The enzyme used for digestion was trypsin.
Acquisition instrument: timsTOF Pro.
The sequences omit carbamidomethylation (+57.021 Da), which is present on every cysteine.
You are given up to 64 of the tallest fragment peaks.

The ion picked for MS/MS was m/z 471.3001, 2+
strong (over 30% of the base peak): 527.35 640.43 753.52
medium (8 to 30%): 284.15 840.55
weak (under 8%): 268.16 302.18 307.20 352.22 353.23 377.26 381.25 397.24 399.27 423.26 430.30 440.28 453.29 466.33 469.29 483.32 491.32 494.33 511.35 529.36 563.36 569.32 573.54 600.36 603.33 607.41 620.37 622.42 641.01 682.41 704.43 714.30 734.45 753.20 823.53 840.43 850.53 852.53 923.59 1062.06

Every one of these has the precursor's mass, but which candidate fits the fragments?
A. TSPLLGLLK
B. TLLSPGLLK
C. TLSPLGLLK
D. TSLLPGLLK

D fits best.

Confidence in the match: secure, 99%
Assigned peaks: 268.16 (int LPG) | 377.26 (y7 2+) | 381.25 (int LLPG) | 397.24 (b4-H2O) | 430.30 (y4) | 527.35 (y5) | 640.43 (y6) | 682.41 (b7) | 753.52 (y7) | 823.53 (y8-NH3) | 840.55 (y8)